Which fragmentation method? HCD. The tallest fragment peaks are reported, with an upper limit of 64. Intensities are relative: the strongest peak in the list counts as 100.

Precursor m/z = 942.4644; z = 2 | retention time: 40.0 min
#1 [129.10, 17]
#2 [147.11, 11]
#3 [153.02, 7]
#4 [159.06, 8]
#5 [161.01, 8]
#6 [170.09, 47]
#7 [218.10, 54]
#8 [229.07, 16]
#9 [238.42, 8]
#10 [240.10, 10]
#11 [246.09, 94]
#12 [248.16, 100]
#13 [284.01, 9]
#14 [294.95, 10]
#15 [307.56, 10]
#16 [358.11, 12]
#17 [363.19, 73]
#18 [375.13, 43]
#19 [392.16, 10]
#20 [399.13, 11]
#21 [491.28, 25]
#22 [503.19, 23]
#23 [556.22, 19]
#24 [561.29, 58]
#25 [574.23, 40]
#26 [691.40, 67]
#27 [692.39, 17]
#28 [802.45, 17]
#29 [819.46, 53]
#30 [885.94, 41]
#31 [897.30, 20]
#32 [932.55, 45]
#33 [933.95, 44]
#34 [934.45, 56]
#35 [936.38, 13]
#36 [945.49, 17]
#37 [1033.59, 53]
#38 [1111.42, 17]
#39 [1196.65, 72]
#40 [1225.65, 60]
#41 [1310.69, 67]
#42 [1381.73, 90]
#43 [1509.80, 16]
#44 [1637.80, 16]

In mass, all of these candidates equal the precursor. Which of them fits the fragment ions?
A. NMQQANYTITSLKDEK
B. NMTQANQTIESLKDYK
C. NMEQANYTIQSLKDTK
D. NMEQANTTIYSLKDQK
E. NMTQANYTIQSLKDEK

C, i.e. NMEQANYTIQSLKDTK. b and y ions matched to peaks: 2 for A, 2 for B, 16 for C, 9 for D and 2 for E.

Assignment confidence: near certain, 99%
What each peak is:
m/z 129.10: y1-H2O
m/z 147.11: y1
m/z 218.10: a2
m/z 229.07: b2-NH3
m/z 246.09: b2
m/z 248.16: y2
m/z 358.11: b3-NH3
m/z 363.19: y3
m/z 375.13: b3
m/z 491.28: y4
m/z 503.19: b4
m/z 556.22: b5-H2O
m/z 574.23: b5
m/z 691.40: y6
m/z 819.46: y7
m/z 932.55: y8
m/z 933.95: prec-NH3²⁺
m/z 934.45: prec-NH3²⁺ isotope
m/z 1033.59: y9
m/z 1196.65: y10
m/z 1310.69: y11
m/z 1381.73: y12
m/z 1509.80: y13